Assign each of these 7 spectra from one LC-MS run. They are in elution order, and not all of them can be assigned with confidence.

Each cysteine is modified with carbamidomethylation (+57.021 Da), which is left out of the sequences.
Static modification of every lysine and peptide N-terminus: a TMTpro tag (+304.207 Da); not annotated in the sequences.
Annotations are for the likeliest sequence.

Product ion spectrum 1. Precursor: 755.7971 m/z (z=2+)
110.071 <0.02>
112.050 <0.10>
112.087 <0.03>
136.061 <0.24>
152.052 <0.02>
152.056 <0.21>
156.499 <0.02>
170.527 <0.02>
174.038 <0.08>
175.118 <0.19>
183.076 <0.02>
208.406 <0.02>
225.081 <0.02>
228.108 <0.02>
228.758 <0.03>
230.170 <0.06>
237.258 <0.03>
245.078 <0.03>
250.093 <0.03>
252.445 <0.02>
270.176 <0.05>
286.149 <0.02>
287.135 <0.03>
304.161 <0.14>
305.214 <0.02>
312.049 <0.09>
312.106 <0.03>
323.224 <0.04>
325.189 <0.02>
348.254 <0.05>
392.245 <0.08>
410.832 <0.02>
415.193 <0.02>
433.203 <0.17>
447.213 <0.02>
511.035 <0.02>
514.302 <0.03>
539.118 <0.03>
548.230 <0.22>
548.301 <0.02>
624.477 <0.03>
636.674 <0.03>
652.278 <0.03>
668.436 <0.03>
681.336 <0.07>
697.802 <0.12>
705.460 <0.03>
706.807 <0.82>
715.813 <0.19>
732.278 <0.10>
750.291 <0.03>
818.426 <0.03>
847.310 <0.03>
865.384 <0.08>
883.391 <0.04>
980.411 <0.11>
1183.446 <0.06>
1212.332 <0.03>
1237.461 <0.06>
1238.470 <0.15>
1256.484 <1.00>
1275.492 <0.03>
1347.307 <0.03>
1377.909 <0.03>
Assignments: 706.807 -> prec-H3PO4²⁺ | 548.230 -> y4 | 175.118 -> y1 | 433.203 -> y3 | 304.161 -> y2 | 980.411 -> b7-H3PO4 | 732.278 -> y6-H3PO4 | 865.384 -> b6-H3PO4 | 392.245 -> b1 | 681.336 -> b4 | 847.310 -> y7-H3PO4 | 112.087 -> R-NH3 immonium | 287.135 -> y2-NH3 | 286.149 -> y2-H2O | 548.301 -> b3-H2O | 415.193 -> y3-H2O | 305.214 -> cleaved tag
Best match: SSSDS[+79.9663]DDEER
Certainty: fairly high, 90%
Alternatives: SSS[+79.9663]DSDDEER [very low, 5%]

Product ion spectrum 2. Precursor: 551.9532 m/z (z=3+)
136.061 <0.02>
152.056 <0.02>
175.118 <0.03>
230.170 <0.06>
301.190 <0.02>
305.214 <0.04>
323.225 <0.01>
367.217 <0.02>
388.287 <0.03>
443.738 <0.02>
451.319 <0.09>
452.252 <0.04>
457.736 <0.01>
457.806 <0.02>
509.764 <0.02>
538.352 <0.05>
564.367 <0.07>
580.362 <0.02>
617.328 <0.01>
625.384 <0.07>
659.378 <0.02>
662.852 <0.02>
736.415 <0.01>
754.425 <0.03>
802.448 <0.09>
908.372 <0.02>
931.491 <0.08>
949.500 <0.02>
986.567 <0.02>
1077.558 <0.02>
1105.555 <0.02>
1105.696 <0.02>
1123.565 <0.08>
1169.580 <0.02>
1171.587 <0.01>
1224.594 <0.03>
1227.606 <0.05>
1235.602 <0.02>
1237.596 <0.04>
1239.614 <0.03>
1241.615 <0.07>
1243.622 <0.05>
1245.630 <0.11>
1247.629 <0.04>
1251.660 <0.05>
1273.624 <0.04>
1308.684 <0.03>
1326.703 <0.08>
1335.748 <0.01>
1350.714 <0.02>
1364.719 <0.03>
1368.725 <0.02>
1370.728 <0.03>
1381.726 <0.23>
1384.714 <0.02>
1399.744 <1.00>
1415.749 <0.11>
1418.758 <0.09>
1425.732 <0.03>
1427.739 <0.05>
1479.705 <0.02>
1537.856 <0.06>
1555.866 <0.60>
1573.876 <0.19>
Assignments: 802.448 -> b6-H3PO4 | 451.319 -> y1 | 931.491 -> b7-H3PO4 | 625.384 -> y3 | 538.352 -> y2 | 305.214 -> cleaved tag | 754.425 -> y4 | 1105.555 -> b9-H3PO4 | 659.378 -> b4-NH3 | 301.190 -> b3-H2O²⁺ | 509.764 -> b8-H3PO4²⁺ | 367.217 -> b5²⁺ | 736.415 -> y4-H2O
Best match: RGTGGS[+79.9663]ESSK
Certainty: medium, 80%
Alternatives: RGT[+79.9663]GGSESSK [very low, 5%]

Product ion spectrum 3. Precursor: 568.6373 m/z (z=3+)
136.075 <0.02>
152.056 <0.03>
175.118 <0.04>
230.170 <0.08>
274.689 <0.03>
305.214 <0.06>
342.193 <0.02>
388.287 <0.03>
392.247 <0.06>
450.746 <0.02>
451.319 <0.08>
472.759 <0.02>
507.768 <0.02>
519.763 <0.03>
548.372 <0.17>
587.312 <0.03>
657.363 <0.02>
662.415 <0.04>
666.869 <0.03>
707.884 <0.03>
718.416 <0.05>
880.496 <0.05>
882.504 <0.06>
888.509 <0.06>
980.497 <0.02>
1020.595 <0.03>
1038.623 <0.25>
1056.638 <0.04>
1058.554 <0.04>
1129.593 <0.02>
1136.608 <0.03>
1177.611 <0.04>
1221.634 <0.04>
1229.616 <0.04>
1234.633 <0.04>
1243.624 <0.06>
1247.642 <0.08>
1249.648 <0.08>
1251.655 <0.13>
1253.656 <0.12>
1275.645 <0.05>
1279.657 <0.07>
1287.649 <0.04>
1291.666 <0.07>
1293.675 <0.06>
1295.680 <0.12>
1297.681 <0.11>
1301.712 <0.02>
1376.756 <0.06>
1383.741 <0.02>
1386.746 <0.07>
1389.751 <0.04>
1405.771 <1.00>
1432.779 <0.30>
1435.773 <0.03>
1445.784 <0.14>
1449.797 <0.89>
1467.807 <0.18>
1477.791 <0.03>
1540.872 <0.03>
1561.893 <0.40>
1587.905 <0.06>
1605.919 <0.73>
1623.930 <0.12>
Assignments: 548.372 -> y2 | 451.319 -> y1 | 888.509 -> y5 | 392.247 -> b1 | 305.214 -> cleaved tag | 718.416 -> b4-H3PO4 | 1058.554 -> b7-H3PO4 | 662.415 -> y3 | 274.689 -> y2²⁺ | 472.759 -> b6-H3PO4²⁺
Best match: STS[+79.9663]RPENPK
Certainty: low, 50%
Alternatives: ST[+79.9663]SRPENPK [low, 40%]

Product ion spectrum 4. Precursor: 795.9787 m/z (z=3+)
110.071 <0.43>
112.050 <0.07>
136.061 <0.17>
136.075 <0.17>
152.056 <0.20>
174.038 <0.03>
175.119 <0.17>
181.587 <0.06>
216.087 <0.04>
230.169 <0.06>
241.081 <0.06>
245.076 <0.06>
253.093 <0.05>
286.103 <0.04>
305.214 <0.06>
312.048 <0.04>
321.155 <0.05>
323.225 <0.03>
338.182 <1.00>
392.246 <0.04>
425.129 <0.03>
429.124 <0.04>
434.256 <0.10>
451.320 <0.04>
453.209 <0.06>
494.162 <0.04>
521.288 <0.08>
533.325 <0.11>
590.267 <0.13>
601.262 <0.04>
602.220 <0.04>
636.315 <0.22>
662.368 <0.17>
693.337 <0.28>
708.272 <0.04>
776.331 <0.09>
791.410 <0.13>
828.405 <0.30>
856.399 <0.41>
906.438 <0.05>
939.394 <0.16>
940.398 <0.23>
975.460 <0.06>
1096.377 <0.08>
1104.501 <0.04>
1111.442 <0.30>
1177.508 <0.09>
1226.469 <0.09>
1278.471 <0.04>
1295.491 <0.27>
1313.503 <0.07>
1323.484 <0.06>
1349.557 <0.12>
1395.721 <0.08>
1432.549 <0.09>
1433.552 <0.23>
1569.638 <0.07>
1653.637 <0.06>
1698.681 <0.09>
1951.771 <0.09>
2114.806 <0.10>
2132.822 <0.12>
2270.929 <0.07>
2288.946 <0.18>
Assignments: 338.182 -> y2 | 110.071 -> H immonium | 856.399 -> b5 | 1111.442 -> y9 | 828.405 -> a5 | 693.337 -> b4 | 1295.491 -> y11-H3PO4 | 636.315 -> b3 | 175.119 -> y1 | 136.075 -> Y immonium | 939.394 -> y7 | 590.267 -> y4 | 1349.557 -> b10-H3PO4 | 776.331 -> y6 | 1698.681 -> b13-H3PO4 | 1226.469 -> y10 | 1177.508 -> b8-H3PO4 | 1432.549 -> y12-H3PO4 | 521.288 -> b2 | 1569.638 -> b12-H3PO4 | 453.209 -> y3 | 245.076 -> ED internal | 305.214 -> cleaved tag | 321.155 -> y2-NH3 | 253.093 -> HD internal | 392.246 -> b1
Best match: SEDGYHS[+79.9663]DGDYGEHDYR
Certainty: high, 99%

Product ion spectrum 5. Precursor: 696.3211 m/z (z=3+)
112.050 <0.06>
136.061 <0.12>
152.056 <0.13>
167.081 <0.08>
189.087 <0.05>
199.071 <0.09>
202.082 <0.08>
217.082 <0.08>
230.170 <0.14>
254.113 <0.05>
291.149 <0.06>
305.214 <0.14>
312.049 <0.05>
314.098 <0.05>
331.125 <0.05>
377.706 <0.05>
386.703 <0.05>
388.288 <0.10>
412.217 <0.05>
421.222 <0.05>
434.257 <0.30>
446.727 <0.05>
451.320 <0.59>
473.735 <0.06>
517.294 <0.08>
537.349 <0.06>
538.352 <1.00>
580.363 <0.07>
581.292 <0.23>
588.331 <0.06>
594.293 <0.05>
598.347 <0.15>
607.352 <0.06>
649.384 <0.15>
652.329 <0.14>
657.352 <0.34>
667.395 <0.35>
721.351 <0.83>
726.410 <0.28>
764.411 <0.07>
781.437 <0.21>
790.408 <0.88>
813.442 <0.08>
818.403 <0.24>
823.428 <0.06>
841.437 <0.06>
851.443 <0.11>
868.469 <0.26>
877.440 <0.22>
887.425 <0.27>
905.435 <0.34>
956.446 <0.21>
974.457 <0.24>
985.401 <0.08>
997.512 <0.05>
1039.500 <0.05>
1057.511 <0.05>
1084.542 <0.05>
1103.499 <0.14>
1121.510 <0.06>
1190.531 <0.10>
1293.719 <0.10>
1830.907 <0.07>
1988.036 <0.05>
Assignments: 538.352 -> y2 | 721.351 -> b4-H3PO4 | 451.320 -> y1 | 667.395 -> y3 | 905.435 -> b6-H3PO4 | 434.257 -> b1 | 868.469 -> y5 | 818.403 -> b5-H3PO4 | 581.292 -> b2 | 781.437 -> y4 | 649.384 -> y3-H2O | 652.329 -> b3 | 305.214 -> cleaved tag | 851.443 -> y5-NH3 | 199.071 -> SE-H2O internal | 985.401 -> b6-H2O | 517.294 -> b2-CH4SO | 217.082 -> SE internal | 202.082 -> SN internal | 764.411 -> y4-NH3 | 1121.510 -> b8-H3PO4 | 588.331 -> b3-CH4SO | 997.512 -> y6 | 331.125 -> ESN internal | 1084.542 -> y7 | 189.087 -> SE-CO internal
Best match: EM[+15.9949]AS[+79.9663]PSSESNESK
Certainty: high, 98%

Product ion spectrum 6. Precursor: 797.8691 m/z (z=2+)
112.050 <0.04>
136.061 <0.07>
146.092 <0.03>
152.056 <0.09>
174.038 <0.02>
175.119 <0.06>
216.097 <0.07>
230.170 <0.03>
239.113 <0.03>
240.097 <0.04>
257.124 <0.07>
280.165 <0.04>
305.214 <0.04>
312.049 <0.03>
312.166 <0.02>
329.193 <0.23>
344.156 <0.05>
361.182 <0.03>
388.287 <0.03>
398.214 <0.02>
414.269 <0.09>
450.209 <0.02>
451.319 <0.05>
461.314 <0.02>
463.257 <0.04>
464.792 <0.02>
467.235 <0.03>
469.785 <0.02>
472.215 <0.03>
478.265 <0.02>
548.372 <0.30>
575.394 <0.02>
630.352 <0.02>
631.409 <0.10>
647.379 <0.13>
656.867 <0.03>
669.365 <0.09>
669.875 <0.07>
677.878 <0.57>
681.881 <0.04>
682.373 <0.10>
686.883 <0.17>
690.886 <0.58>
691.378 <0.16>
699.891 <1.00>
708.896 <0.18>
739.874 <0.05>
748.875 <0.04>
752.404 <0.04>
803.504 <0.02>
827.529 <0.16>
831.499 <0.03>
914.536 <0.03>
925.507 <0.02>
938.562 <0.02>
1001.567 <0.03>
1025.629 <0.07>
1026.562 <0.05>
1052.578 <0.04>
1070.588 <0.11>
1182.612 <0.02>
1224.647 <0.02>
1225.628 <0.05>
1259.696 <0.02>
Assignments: 329.193 -> y3 | 647.379 -> b3 | 175.119 -> y1 | 748.875 -> prec-H3PO4²⁺ | 305.214 -> cleaved tag | 1001.567 -> b7-H3PO4 | 914.536 -> b6-H2O | 831.499 -> b5 | 630.352 -> b3-NH3 | 398.214 -> y4-H3PO4 | 461.314 -> b1 | 803.504 -> a5 | 312.166 -> y3-NH3
Best match: RADALTS[+79.9663]S[+79.9663]PGR
Certainty: low, 55%
Alternatives: RADALT[+79.9663]SS[+79.9663]PGR [very low, 35%]

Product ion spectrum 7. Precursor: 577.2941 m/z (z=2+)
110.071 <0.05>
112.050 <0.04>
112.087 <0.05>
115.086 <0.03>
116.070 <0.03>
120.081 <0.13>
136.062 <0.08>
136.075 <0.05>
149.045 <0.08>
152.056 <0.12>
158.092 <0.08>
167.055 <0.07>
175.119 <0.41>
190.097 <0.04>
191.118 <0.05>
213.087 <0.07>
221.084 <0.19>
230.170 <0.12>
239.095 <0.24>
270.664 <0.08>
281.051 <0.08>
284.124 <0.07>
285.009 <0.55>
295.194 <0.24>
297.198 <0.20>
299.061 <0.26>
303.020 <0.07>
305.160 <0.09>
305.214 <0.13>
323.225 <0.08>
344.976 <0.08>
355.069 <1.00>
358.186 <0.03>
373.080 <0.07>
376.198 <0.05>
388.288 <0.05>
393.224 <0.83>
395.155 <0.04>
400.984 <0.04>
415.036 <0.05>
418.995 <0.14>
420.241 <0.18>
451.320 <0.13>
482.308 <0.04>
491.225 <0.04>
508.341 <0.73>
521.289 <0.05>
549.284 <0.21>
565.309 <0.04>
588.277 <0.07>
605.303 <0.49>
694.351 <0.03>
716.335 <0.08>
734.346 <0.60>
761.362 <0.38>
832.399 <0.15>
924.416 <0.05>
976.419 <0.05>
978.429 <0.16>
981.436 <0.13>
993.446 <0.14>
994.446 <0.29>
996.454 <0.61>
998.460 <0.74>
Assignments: 393.224 -> y3 | 734.346 -> y6 | 605.303 -> y5 | 175.119 -> y1 | 761.362 -> b4 | 549.284 -> b2 | 420.241 -> b1 | 832.399 -> b5 | 120.081 -> F immonium | 305.214 -> cleaved tag | 305.160 -> y2-NH3 | 158.092 -> y1-NH3 | 716.335 -> y6-H2O | 588.277 -> y5-NH3 | 284.124 -> PDA internal | 521.289 -> a2 | 112.087 -> R-NH3 immonium | 376.198 -> y3-NH3 | 491.225 -> y4-NH3
Best match: DEPDAFR
Certainty: high, 98%

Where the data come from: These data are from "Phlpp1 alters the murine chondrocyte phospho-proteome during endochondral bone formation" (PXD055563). The sample originates from Mus musculus. Recorded for this sample: material: chondrocytes; extract: phosphopeptide enriched (Fe-NTA); fraction: 07. The digest was prepared with trypsin. MS instrument: Orbitrap Fusion Lumos.